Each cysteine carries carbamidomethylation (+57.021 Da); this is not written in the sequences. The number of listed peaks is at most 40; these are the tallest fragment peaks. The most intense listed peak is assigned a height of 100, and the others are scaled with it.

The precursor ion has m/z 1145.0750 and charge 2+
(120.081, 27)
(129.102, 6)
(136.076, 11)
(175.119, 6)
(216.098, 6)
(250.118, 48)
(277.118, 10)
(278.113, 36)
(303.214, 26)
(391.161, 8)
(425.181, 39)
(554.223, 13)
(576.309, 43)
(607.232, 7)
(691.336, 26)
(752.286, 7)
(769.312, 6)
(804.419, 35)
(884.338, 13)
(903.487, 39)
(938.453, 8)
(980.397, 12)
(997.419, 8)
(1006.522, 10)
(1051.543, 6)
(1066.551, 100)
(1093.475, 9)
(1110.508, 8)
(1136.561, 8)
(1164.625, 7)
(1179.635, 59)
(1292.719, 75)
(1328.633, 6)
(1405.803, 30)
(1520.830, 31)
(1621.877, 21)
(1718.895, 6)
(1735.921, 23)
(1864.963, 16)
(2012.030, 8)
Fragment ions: 303.214 -> y2, 576.309 -> y5, 691.336 -> y6, 804.419 -> y7, 903.487 -> y8, 1066.551 -> y9, 1179.635 -> y10, 1292.719 -> y11, 1405.803 -> y12, 1520.830 -> y13, 1621.877 -> y14, 1735.921 -> y15, 1864.963 -> y16, 2012.030 -> y17, 1006.522 -> y17(2+), 278.113 -> b2, 425.181 -> b3, 554.223 -> b4, 769.312 -> b6, 884.338 -> b7, 997.419 -> b8, 1110.508 -> b9, 129.102 -> y1-H2O, 1718.895 -> y15-NH3, 752.286 -> b6-NH3, 980.397 -> b8-NH3, 1093.475 -> b9-NH3, 250.118 -> a2, 1136.561 -> precursor-NH3(2+), 216.098 -> int NT, 277.118 -> int FE, 391.161 -> int FEN, 120.081 -> F immonium, 136.076 -> Y immonium
First choice: NYFENTDILIYVIDSADRK
ID confidence: 0.99
Could also be: n/a
Modified residues: none
Calculated monoisotopic mass: 2288.1325 Da
Error: +1.3 ppm
Explained intensity: 95%
Bonds covered: 14 of 18
Residues whose order the peaks leave open: N1-Y2, S15-D17, R18-K19

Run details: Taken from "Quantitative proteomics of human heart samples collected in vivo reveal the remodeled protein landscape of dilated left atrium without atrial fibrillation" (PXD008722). The sample was prepared from Homo sapiens. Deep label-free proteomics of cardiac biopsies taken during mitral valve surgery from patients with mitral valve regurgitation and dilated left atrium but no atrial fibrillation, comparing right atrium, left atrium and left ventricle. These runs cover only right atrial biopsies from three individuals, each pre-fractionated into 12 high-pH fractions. The sample: material: right atrium biopsy; clinical group: mitral valve regurgitation; fraction: 4. The digestion used trypsin. Instrument: Q Exactive (fragmentation by HCD).